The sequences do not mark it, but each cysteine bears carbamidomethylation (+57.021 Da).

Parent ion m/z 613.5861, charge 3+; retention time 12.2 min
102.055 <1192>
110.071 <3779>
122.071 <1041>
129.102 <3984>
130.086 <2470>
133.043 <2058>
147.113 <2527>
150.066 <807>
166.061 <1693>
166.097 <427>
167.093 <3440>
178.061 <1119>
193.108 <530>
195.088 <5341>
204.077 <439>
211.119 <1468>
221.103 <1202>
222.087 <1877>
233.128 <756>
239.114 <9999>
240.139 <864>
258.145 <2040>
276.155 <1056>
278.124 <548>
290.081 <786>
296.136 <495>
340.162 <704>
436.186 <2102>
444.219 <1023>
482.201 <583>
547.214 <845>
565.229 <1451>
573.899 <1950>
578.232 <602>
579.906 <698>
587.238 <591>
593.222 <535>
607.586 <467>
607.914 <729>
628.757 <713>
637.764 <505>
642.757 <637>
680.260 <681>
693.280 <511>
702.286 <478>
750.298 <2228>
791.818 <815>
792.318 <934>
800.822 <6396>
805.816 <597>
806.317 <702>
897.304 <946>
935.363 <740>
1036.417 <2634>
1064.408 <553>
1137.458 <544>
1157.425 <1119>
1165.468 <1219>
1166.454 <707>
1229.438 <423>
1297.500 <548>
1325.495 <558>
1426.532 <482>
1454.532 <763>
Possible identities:
#1 THTGERPYGCDECEK - 0.99
Formula: C73H111N23O29S2
Monoisotopic mass: 1837.7359 Da
Cleavages seen: 10 of 14
Observed mass: 1837.736 Da
Assigned peaks:
239.114,b2
800.822,y13++
129.102,y1-H2O
110.071,Imm-H
147.113,y1
130.086,y1-NH3
750.298,y12++
436.186,y3
133.043,Imm-C(cam)
258.145,y2-H2O
211.119,a2
565.229,y4
221.103,b2-H2O
102.055,Imm-E
1157.425,y9
276.155,y2
444.219,internal-TGER
897.304,y7
792.318,y13-H2O++ 13C
547.214,y4-H2O
791.818,y13-H2O++
290.081,internal-EC
607.914,precursor-NH3+++
628.757,b11-H2O++
340.162,b3
579.906,y14+++
680.260,y5
278.124,internal-HTG-H2O
693.280,b12-H2O++
637.764,b11++
296.136,internal-HTG
702.286,b12++
607.586,precursor-H2O+++

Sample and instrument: Recorded for this sample: run type: standard. Spectra were acquired by HCD fragmentation. The sample consists of synthetic peptides.